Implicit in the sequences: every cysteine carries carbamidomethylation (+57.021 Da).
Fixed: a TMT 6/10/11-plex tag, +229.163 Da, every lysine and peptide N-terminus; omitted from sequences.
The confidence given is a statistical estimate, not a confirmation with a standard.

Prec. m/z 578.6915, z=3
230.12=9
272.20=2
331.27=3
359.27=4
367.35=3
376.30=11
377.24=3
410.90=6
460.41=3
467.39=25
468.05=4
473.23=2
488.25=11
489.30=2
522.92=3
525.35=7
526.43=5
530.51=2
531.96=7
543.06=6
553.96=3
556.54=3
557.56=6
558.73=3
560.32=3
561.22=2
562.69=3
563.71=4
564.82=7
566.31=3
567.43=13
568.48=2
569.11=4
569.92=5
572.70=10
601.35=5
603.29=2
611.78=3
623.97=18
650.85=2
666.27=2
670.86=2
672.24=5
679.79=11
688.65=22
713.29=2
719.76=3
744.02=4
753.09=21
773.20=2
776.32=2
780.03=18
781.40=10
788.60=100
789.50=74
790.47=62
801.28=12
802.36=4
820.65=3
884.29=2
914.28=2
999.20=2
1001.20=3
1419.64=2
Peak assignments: y4^2 at 467.39; y8^2 at 688.65; y7^2 at 623.97; y6^2 at 567.43; b5 at 801.28; b8^2 or y8-H2O^2 at 679.79; b2 at 488.25; y1 at 376.30; parent-H2O^3 at 572.70; y5^2 at 531.96; b3 at 601.35; b4 at 672.24; b5 isotope at 802.36; y3 at 820.65; y2^2 at 367.35; a1 at 331.27; y1 isotope at 377.24; a2 at 460.41; b2 isotope at 489.30
Proposed sequence: EELAELSKK - 0.99
Modified residues: only the fixed ones; Chemical formula: C69[13C]12H139N14[15N]3O23; Monoisotopic mass: 1733.0543 Da; Error: -1.0 ppm; Explained intensity: 29%; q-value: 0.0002; Protein: Tetratricopeptide repeat protein 19, mitochondrial (TTC19, Q6DKK2); Protein's organism: Homo sapiens; Observed mass: 1733.053 Da

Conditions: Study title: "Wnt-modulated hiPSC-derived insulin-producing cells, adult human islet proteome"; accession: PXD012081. The biological source of the sample is Homo sapiens. Sample conditions: run type: fraction series; material: hiPSC-derived pancreatic endocrine cells and adult pancreatic islets (mixed in TMT pool); extract: basic pH reversed-phase peptide fraction. The proteins underwent trypsin digestion. Spectra from Orbitrap Fusion, fragmentation method CID. Fragment tolerance: 0.5 m/z.